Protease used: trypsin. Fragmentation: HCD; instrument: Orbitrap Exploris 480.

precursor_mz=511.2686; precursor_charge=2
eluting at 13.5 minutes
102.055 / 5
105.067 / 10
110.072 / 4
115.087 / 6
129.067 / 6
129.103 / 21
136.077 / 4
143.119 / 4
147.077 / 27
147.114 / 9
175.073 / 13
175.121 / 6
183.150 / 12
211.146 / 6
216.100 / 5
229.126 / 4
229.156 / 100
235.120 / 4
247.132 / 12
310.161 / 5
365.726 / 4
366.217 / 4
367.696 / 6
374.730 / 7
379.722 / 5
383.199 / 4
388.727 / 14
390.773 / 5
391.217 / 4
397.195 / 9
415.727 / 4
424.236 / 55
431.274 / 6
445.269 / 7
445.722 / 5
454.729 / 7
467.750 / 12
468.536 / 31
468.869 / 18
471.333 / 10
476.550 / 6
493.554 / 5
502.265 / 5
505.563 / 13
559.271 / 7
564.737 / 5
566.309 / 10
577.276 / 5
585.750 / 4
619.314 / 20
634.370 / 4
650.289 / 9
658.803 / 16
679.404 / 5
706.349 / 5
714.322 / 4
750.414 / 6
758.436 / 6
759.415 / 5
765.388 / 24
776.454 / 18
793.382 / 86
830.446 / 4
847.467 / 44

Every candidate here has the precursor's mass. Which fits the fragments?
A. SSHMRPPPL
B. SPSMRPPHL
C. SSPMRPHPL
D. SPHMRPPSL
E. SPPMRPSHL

Pick C, SSPMRPHPL.

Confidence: 99%
Peak annotations:
229.156  y2
366.217  y3
750.414  y6
847.467  y7
424.236  y7(2+)
467.750  y8(2+)
175.073  b2
559.271  b5
793.382  b7
397.195  b7(2+)
445.722  b8(2+)
211.146  y2-H2O
830.446  y7-NH3
415.727  y7-NH3(2+)
147.077  a2
765.388  a7
502.265  precursor-H2O(2+)
235.120  internal PH
619.314  internal PMRPH
110.072  H immonium